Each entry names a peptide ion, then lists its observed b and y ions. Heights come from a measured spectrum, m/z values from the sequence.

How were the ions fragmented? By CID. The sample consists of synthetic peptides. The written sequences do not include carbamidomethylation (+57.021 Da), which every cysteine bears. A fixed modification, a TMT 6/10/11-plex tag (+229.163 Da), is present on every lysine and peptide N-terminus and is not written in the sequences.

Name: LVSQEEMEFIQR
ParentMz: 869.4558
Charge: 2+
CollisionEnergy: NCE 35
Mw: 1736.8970
productMz: [303.178,343.254,416.262,442.323,529.355,541.253,563.330,605.282,657.413,692.373,698.332,786.456,823.413,915.498,952.456,1046.539,1081.498,1175.582,1209.557,1296.589,1322.650,1395.657,1435.734,1563.793]
ab: [5,80,15,71,28,5,92,8,38,16,3,59,71,93,49,36,36,90,18,100,31,72,28,25]
annotation: ["y2","b1","y3","b2","b3","y8++","y4","y9++","b4","y5","y11++","b5","y6","b6","y7","b7","y8","b8","y9","y10","b9","y11","b10","b11"]

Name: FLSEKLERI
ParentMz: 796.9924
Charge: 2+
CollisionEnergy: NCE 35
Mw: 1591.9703
productMz: [288.203,377.239,444.297,490.323,577.355,588.873,608.877,653.395,706.397,731.445,887.588,1016.630,1103.662,1216.746,1305.782]
ab: [12,20,8,12,8,4,4,20,24,100,24,4,20,16,24]
annotation: ["y2","b1","y5++","b2","b3","b6++","y8++","b7++","b4","b8++","y5","y6","y7","y8","b7"]

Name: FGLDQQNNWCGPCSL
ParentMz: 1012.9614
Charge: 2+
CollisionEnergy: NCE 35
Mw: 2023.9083
productMz: [377.239,379.165,434.260,476.217,533.239,547.344,662.371,693.269,790.430,879.349,918.488,993.392,1032.531,1107.435,1146.574,1235.493,1332.653,1363.552,1478.579,1492.684,1549.706,1648.684]
ab: [6,1,3,18,43,11,16,70,18,35,30,14,25,16,42,8,100,4,5,83,25,4]
annotation: ["b1","y3","b2","y4","y5","b3","b4","y6","b5","y7","b6","y8","b7","y9","b8","y10","b9","y11","y12","b10","b11","y14"]

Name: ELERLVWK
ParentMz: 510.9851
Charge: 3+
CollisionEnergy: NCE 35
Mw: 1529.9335
productMz: [188.642,281.681,331.215,359.213,376.276,379.224,435.766,465.808,472.297,485.300,530.329,562.355,578.340,586.871,601.339,661.423,757.441,774.508,870.525,969.593,1155.672]
ab: [3,2,6,14,44,45,10,47,19,14,5,100,16,79,37,29,1,30,1,2,1]
annotation: ["y1++","y2++","y3++","b1","y1","b4++","b5++","y5++","b2","b6++","y6++","y2","b7++","y7++","b3","y3","b4","y4","b5","b6","b7"]

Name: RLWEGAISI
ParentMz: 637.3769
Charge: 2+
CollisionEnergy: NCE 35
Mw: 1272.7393
productMz: [219.134,386.271,407.742,436.253,471.772,499.355,528.314,571.830,685.435,814.477,871.499,942.536,1055.620,1142.652]
ab: [7,3,22,7,54,2,77,100,4,10,3,34,28,4]
annotation: ["y2","b1","b4++","b5++","b6++","b2","b7++","b8++","b3","b4","b5","b6","b7","b8"]

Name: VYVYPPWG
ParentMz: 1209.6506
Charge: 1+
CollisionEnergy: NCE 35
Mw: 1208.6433
productMz: [456.224,492.302,591.370,619.287,718.356,754.434,881.419]
ab: [2,28,74,100,5,2,3]
annotation: ["y4","b2","b3","y5","y6","b4","y7"]

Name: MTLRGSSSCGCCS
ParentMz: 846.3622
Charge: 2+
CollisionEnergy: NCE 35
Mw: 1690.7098
productMz: [266.081,361.211,426.111,438.252,462.258,481.768,483.133,525.284,559.195,575.342,605.299,633.810,643.163,666.260,713.826,730.195,731.444,788.465,793.841,817.227,875.497,904.259,961.281,962.529,1049.561,1117.382,1209.592,1230.466,1266.613,1331.514,1426.644]
ab: [7,10,7,6,11,6,6,1,14,15,13,12,9,5,38,46,49,9,100,10,11,2,44,23,12,17,5,18,11,30,6]
annotation: ["y2","b1","y3","b6++","b2","b7++","y4","b8++","y10++","b3","b9++","b10++","y5","y12++","b11++","y6","b4","b5","b12++","y7","b6","y8","y9","b7","b8","y10","b9","y11","b10","y12","b11"]

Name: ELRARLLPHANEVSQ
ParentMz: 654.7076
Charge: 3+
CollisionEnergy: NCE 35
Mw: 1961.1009
productMz: [234.108,314.703,359.213,428.272,462.219,484.814,541.356,576.262,589.882,628.398,632.344,658.412,667.862,693.930,750.952,784.358,802.455,815.473,865.007,881.411,908.523]
ab: [9,4,11,4,7,7,24,2,7,11,4,7,9,18,20,2,33,100,80,7,38]
annotation: ["y2","b3++","b1","b5++","y4","b6++","b7++","y5","b8++","b3","y11++","b9++","y12++","b10++","b11++","y7","y14++","b12++","b13++","y8","b14++"]

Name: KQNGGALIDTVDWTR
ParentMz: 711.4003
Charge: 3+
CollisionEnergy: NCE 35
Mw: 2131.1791
productMz: [294.218,358.247,415.268,443.779,462.246,472.290,507.808,559.796,564.351,577.273,587.428,595.314,620.893,623.825,652.336,676.341,678.406,715.487,728.930,773.386,777.389,778.464,829.530,835.978,886.551,892.416,929.017,943.573,979.541,1005.500,1014.610,1118.584,1127.694,1189.621,1246.643,1303.664,1417.707]
ab: [1,4,8,3,45,16,43,3,57,6,5,2,33,2,4,8,100,1,9,1,40,22,3,97,2,19,4,4,13,14,3,7,2,2,3,3,1]
annotation: ["b1++","b2++","b3++","b4++","y3","b5++","b6++","y9++","b7++","y4","b1","y10++","b8++","y11++","y12++","y5","b9++","b2","b10++","y14++","y6","b11++","b3","b12++","b4","y7","b13++","b5","b14++","y8","b6","y9","b7","y10","y11","y12","y13"]

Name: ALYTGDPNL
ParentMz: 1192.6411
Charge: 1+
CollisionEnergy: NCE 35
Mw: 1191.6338
productMz: [414.291,577.355,678.402,735.424,779.357,850.451,892.441,1061.547]
ab: [7,12,9,5,1,100,1,7]
annotation: ["b2","b3","b4","b5","y7","b6","y8","b8"]